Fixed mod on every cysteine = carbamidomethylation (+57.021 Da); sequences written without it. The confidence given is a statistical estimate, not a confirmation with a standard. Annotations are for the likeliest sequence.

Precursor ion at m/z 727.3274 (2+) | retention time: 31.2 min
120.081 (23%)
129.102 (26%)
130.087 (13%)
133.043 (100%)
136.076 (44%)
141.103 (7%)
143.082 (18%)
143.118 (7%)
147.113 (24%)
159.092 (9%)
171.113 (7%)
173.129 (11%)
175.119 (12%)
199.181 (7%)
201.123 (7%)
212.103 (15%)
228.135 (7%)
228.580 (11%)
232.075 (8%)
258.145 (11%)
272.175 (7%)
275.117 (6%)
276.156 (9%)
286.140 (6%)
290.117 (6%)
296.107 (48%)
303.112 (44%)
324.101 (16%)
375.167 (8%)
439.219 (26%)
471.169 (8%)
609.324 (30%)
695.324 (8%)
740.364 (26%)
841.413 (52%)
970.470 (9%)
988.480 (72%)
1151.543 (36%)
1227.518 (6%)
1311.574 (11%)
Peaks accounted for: 147.113 = y1+, 276.156 = y2+, 439.219 = y3+, 609.324 = y5+, 740.364 = y6+, 841.413 = y7+, 988.480 = y8+, 1151.543 = y9+, 1311.574 = y10+, 143.082 = b2+, 303.112 = b3+, 129.102 = y1-H2O+, 130.087 = y1-NH3+, 258.145 = y2-H2O+, 970.470 = y8-H2O+, 275.117 = a3+, 143.118 = int(GL-CO), 171.113 = int(GL), 232.075 = int(AC), 290.117 = int(TMG), 296.107 = int(CY-CO), 324.101 = int(CY), 471.169 = int(CYF), 120.081 = immonium F, 133.043 = immonium C(cam), 136.076 = immonium Y
Call: AACYFTMGLYEK
P(correct): 99%
Intensity explained: 85%
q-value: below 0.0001
Order not fixed by the main ion series: G8-L9

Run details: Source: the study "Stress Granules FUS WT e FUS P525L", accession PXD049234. Species of origin: Homo sapiens. Sample details: material: stress granule immunoprecipitate; genotype: FUS wild type; treatment: anti-GFP pull-down (GFP-G3BP1); stress: sodium arsenite 0.5 mM. Protease for the digest: trypsin. Run on Orbitrap Exploris 480, fragmented with HCD.